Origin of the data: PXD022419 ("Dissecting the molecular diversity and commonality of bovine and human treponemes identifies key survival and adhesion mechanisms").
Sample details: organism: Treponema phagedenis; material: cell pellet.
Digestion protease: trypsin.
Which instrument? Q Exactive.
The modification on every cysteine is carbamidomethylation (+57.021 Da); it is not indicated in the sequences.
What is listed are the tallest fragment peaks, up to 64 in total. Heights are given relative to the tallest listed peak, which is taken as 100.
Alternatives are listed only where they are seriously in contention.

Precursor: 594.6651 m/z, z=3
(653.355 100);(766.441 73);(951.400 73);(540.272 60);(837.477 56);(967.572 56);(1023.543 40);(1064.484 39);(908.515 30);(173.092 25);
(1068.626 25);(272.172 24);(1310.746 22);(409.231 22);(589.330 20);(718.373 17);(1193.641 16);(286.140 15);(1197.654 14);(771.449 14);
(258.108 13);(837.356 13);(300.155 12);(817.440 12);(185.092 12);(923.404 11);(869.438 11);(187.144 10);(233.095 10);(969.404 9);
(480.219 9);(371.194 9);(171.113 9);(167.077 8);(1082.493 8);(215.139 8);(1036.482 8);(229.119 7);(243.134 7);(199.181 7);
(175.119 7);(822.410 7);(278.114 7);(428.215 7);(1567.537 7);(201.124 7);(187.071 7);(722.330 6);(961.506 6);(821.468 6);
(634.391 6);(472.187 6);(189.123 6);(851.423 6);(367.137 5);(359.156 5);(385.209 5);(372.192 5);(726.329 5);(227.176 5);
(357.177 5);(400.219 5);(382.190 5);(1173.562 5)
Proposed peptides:
* TAADILETPVHNIFIK | 0.99
Molecular formula: C82H132N20O24
Monoisotopic mass: 1780.9723 Da
Precursor mass error: +0.6 ppm
Explained intensity: 16%
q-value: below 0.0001
Observed mass: 1780.973 Da
Annotation: 634.39 y5, 771.45 y6, 967.57 y8, 1068.63 y9, 1197.65 y10, 1310.75 y11, 173.09 b2, 359.16 b4
Probable second peptide in the scan: EMTQLHDNIVGLDAAILMHPR, 4+, precursor 594.31. Ions: 175.12 y1, 272.17 y2, 409.23 y3, 540.27 y4, 653.36 y5, 766.44 y6, 837.48 y7, 908.52 y8, 969.40 b8, 1023.54 y9, 1082.49 b9, 1193.64 y11